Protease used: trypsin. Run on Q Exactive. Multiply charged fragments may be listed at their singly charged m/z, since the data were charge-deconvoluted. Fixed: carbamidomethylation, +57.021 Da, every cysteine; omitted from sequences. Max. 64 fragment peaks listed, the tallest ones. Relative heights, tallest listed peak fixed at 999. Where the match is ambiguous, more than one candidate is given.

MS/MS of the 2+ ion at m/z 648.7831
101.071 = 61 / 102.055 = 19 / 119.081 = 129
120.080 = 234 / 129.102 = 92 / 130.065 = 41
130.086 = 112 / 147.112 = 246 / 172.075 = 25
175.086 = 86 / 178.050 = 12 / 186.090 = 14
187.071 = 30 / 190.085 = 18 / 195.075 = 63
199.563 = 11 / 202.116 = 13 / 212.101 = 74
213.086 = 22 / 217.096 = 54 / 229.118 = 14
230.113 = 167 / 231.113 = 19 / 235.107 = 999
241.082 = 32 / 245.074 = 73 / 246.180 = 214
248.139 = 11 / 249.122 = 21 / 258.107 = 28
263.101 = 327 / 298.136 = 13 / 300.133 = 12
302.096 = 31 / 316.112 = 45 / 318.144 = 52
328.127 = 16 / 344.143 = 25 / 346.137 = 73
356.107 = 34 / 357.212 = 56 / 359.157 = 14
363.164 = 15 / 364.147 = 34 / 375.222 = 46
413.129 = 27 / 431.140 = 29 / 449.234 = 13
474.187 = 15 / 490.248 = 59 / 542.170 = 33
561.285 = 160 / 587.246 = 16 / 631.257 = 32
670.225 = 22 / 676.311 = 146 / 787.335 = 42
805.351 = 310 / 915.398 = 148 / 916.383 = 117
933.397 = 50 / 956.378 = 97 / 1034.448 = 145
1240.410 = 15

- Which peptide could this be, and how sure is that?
  DFTQEDADEVK - secure

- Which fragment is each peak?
  101.071 is imm Q | 102.055 is imm E | 120.080 is imm F | 129.102 is y1-18 | 130.086 is y1-17 | 147.112 is y1 | 187.071 is int. DA | 202.116 is int. TQ-28 | 212.101 is int. TQ-18 | 229.118 is int. EV | 230.113 is int. TQ | 231.113 is int. FT-18 | 235.107 is a2 | 245.074 is int. ED | 246.180 is y2 | 249.122 is int. FT | 258.107 is int. QE | 263.101 is b2 | 302.096 is int. DAD | 316.112 is int. EDA | 344.143 is int. DEV | 346.137 is b3-18 | 357.212 is y3-18 | 359.157 is int. TQE | 364.147 is b3 | 375.222 is y3 | 431.140 is int. EDAD | 490.248 is y4 | 561.285 is y5 | 676.311 is y6 | 787.335 is y7-18 | 805.351 is y7 | 915.398 is y8-18 | 916.383 is y8-17 | 1034.448 is y9

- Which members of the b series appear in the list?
  b2 and b3.